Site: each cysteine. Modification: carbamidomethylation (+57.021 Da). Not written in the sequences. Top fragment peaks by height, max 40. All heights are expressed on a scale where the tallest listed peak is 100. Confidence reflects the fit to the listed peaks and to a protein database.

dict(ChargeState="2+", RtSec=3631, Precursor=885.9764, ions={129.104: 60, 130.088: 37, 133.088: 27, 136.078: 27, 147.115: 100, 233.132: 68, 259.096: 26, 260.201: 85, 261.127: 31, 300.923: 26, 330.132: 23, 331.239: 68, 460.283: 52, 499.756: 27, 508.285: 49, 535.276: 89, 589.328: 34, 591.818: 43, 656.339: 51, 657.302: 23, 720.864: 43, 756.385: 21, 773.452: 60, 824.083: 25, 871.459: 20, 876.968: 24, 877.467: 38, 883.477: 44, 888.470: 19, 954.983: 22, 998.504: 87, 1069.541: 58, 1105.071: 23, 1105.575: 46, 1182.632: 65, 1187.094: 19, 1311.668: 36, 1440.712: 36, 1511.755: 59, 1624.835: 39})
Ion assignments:
mz,ion
129.104,y1-H2O+
130.088,y1-NH3+
147.115,y1+
259.096,int. EE
260.201,y2+
330.132,int. EEA
331.239,y3+
460.283,y4+
499.756,b9++
535.276,b10++
589.328,y5+
591.818,b11++
656.339,b12++
657.302,b6+
720.864,b13++
756.385,b14++
773.452,y7+
871.459,y8-NH3+
876.968,precursor-H2O++
877.467,precursor-NH3++
883.477,b8+
998.504,b9+
1069.541,b10+
1182.632,b11+
1311.668,b12+
1440.712,b13+
1511.755,b14+
1624.835,b15+
Rank 1: AGNREELIDAIEEALK, confident
Modified residues: none
Chemical formula: C75H127N21O28
Bond coverage: 9 of 15
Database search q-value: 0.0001
Source protein: D-alanine--D-alanine ligase (ddl, A0A5F0MGW6)
Location: 196-211
Precursor neutral mass: 1769.938 Da
Order not shown by the fragments: A1-E6

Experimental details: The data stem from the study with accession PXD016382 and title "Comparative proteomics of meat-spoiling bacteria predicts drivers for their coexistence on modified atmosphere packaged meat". Cleaved with trypsin. For these measurements the instrument was Q Exactive HF-X and fragmentation was done by HCD.